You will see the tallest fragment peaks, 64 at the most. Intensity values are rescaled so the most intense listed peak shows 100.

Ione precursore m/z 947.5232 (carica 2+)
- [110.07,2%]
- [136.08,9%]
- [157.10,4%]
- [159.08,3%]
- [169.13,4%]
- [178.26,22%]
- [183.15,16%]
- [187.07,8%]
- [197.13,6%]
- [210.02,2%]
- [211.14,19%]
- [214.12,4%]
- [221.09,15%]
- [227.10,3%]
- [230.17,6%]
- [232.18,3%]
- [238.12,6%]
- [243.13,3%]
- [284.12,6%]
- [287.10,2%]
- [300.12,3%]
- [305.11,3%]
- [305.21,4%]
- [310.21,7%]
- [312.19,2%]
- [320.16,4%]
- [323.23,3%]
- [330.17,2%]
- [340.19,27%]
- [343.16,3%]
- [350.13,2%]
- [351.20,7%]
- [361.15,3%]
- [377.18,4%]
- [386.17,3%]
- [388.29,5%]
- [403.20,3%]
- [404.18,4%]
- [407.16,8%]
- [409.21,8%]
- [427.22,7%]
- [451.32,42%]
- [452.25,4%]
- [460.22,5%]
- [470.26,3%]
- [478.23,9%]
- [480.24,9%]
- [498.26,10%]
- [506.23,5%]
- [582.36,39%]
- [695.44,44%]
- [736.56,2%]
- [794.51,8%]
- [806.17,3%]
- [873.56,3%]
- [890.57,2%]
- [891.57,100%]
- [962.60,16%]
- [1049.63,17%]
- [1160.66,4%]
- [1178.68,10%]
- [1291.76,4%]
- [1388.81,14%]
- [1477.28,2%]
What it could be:
  YGVGEPLESAPVLMK(+304.21) (prob. 99%)
Calculated mass: 1893.0242 Da
Error: +4.0 ppm
Explained intensity: 78%
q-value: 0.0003
Source protein: Titin (Ttn, A2ASS6)
Location: 25588-25602
Order not shown by the fragments: Y1-G2
What each peak is:
136.08	immonium Y
157.10	int. GV
159.08	int. SA
169.13	int. PV-CO
183.15	int. PL-CO
187.07	int. GE
197.13	int. PV
211.14	int. PL
214.12	int. GVG
221.09	b2
227.10	int. EP
243.13	int. LE
284.12	int. GEP
305.21	whole tag
310.21	int. PVL
320.16	b3
330.17	int. LES
340.19	int. EPL
343.16	int. GVGE
377.18	b4
427.22	int. PLES
451.32	y1
478.23	a5
498.26	int. PLESA
506.23	b5
582.36	y2
695.44	y3
794.51	y4
891.57	y5
962.60	y6
1049.63	y7
1160.66	y8-H2O
1178.68	y8
1291.76	y9
1388.81	y10

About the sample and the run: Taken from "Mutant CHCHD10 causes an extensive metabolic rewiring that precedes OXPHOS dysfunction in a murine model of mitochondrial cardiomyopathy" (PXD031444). organism=Mus musculus. The sample: material: heart. Proteins were cut into peptides with trypsin. Recorded with HCD fragmentation (instrument: Orbitrap Fusion Lumos).